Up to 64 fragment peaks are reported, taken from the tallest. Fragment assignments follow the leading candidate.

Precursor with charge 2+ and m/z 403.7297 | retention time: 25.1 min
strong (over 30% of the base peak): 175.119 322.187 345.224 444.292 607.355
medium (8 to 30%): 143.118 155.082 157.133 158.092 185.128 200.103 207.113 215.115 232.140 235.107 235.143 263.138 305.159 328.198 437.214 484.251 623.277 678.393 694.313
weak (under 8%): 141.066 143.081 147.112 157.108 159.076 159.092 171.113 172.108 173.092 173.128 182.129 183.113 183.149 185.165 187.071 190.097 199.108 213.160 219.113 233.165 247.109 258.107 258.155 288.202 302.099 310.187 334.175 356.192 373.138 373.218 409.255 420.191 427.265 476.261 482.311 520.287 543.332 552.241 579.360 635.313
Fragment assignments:
175.119	y1
232.140	y2
345.224	y3
444.292	y4
607.355	y5
678.393	y6
200.103	b3
157.108	y1-18
158.092	y1-17
215.115	y2-17
328.198	y3-17
427.265	y4-17
172.108	a3
143.081	int. AA
143.118	int. LG-28
171.113	int. LG
185.165	int. VL-28
207.113	int. AY-28
213.160	int. VL
235.107	int. AY
235.143	int. YV-28
263.138	int. YV
334.175	int. AYV
Putative peptide: GAAYVLGR (confident, 99%)
PTMs: none
Precursor error: +0.3 ppm
Cleavages seen: 6 of 7
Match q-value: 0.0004
Taxon: Madurella mycetomatis
Residues whose order the peaks leave open: G1-A2
Looks chimeric with: LAADDFR (2+, m/z 404.20): b2 185.128, y2 322.187, y3 437.214, y4 552.241, y5 623.277, y6 694.313

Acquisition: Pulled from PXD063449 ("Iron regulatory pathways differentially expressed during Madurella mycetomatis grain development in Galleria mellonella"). Taxon: Madurella mycetomatis. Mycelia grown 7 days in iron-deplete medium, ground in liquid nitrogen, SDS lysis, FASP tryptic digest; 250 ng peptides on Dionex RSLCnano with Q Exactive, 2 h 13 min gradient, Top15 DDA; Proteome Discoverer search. Digested with trypsin. For these measurements the instrument was Q Exactive and fragmentation was done by HCD.